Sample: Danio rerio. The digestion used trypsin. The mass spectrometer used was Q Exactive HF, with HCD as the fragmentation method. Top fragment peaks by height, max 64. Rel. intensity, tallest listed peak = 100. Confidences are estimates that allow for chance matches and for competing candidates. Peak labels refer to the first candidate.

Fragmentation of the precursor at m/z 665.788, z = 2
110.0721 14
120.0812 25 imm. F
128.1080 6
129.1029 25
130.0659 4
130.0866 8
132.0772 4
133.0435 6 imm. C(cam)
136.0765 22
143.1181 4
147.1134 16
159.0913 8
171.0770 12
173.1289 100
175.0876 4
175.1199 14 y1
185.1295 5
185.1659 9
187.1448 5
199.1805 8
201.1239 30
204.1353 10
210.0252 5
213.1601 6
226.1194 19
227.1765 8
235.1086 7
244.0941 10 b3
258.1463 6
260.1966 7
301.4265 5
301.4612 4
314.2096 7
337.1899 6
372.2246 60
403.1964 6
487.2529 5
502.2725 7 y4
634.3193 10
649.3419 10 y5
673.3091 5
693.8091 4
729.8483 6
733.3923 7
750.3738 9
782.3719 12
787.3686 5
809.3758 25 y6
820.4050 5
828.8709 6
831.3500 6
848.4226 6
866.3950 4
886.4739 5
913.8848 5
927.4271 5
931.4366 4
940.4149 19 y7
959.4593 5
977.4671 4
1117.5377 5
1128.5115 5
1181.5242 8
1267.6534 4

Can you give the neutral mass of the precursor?
Using (m/z − 1.00728) × 2, the mass is 1329.561 Da.

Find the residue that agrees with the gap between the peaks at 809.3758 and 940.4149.
Difference 131.0391, in line with methionine (M) (residue mass 131.0405).

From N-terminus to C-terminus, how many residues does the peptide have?
Its length is 11 residues.

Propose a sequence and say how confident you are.
GADFMC(+57.02)FQQAR 0.99

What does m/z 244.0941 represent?
It is b3 at m/z 244.0941: the first 3 residues (GAD), charge 1+.

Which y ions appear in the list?
y1, y4, y5, y6 and y7.

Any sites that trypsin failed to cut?
None present.